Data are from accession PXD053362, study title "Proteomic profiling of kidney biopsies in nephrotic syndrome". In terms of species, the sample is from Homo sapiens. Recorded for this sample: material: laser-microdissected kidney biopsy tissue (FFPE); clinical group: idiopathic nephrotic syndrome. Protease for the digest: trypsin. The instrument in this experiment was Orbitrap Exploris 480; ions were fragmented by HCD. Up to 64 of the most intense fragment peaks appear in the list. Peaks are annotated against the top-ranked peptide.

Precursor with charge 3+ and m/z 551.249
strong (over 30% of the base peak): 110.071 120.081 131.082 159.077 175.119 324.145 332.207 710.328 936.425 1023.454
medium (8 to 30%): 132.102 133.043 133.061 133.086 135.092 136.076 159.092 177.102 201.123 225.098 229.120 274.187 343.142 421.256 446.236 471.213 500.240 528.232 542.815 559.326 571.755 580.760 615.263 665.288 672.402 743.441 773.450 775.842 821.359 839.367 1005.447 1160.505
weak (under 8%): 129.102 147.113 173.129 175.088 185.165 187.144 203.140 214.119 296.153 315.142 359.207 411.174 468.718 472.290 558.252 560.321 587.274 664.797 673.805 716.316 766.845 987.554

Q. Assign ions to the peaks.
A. 175.12 y1 +R, 274.19 y2 +V, 421.26 y3 +F, 710.33 y5 +C[+57.0215]E, 839.37 y6 +E, 936.43 y7 +P, 468.72 y7^2, 1023.45 y8 +S, 1160.51 y9 +H, 580.76 y9^2, 673.81 y10^2 +W, 775.84 y12^2 +GF, 159.08 b2 +TG, 315.14 b5^2 +FWH, 716.32 b6 +S, 821.36 y6-18, 1005.45 y8-18, 571.76 y9-18^2, 664.80 y10-18^2, 665.29 y10-17^2, 766.85 y12-18^2, 131.08 a2, 225.10 int(HS), 324.15 int(WH), 411.17 int(WHS), 471.21 int(FWH), 528.23 int(GFWH), 110.07 immonium H, 120.08 immonium F, 133.04 immonium C(cam), 159.09 immonium W

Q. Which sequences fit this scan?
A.
* TGFWHSPEC[+57.0215]EFVR: 99%

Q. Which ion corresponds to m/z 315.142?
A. m/z 315.142 is identified as b5^2, representing the first 5 residues (TGFWH), charge 2+.

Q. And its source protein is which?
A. Argininosuccinate synthase (ASS1, P00966), residues 323 to 335.